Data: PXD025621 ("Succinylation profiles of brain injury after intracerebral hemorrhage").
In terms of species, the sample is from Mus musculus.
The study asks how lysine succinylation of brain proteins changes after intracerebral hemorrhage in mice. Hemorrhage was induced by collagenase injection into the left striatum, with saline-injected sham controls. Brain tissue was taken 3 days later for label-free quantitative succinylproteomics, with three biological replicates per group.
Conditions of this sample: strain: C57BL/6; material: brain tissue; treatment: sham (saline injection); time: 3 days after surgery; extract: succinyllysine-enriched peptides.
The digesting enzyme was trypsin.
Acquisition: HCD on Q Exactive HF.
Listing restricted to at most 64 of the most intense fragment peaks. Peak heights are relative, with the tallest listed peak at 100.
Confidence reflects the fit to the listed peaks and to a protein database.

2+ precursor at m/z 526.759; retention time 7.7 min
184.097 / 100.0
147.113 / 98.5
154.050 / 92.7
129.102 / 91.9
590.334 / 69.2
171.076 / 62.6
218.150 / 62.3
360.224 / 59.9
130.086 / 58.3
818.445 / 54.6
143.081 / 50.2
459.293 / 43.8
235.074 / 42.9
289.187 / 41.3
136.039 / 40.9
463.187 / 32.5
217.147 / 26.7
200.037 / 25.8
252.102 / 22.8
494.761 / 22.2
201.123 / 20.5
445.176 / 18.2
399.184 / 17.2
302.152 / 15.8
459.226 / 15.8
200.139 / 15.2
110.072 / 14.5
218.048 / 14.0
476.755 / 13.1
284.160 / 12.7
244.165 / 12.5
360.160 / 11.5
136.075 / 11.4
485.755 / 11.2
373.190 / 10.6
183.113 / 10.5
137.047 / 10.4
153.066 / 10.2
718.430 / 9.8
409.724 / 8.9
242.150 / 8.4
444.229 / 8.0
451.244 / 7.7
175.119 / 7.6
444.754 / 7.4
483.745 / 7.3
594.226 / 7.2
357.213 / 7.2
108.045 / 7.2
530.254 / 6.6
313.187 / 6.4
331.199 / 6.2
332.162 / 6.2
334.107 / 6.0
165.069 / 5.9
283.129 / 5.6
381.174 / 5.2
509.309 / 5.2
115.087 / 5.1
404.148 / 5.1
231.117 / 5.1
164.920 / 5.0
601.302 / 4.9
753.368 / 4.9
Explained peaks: 147.113 (y1+) | 218.150 (y2+) | 289.187 (y3+) | 360.224 (y4+) | 459.293 (y5+) | 590.334 (y6+) | 818.445 (y7+) | 409.724 (y7++) | 235.074 (b2+) | 463.187 (b3+) | 594.226 (b4+) | 129.102 (y1-H2O+) | 130.086 (y1-NH3+) | 200.139 (y2-H2O+) | 201.123 (y2-NH3+) | 171.076 (b2-CH4SO+) | 445.176 (b3-H2O+) | 494.761 (parent-CH4SO++) | 115.087 (int. AA-CO) | 143.081 (int. AA) | 231.117 (int. MV) | 242.150 (int. VAA) | 302.152 (int. MVA) | 313.187 (int. VAAA) | 332.162 (int. K[Succinyl]M-CO) | 360.160 (int. K[Succinyl]M) | 373.190 (int. MVAA) | 459.226 (int. K[Succinyl]MV)
Interpretation: SM[Oxidation]K[Succinyl]MVAAAK (near certain)
Elemental formula: C43H77N11O15S2
Calculated monoisotopic mass: 1051.5042 Da
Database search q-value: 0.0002
Organism: Mus musculus
Observed mass: 1051.503 Da
Order not shown by the fragments: S1-M2